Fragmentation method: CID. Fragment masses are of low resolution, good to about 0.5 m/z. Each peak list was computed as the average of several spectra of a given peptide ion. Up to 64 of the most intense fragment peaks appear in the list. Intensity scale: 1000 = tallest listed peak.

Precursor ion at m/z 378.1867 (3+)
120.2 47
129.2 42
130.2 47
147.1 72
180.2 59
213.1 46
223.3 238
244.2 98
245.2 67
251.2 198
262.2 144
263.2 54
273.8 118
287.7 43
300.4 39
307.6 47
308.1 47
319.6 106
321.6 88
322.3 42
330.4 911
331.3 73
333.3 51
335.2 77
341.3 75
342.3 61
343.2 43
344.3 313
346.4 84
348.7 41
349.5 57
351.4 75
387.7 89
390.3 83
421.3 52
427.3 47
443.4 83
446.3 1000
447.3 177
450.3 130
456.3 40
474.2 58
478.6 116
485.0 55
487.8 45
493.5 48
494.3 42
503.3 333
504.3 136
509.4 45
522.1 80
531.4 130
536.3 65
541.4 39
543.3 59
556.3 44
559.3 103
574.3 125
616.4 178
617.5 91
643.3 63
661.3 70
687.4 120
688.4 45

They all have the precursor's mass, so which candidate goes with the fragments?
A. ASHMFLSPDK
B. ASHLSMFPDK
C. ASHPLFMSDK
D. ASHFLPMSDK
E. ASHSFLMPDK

A

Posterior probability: 99%
Labelled peaks:
120.2: immonium F
129.2: y1-H2O
147.1: y1
244.2: y2-H2O
262.2: y2
287.7: b5^2
344.3: b6^2
387.7: b7^2
446.3: y4
447.3: y4 iso1
487.8: y8^2
531.4: y9^2
556.3: b5-H2O
559.3: y5
574.3: b5
687.4: b6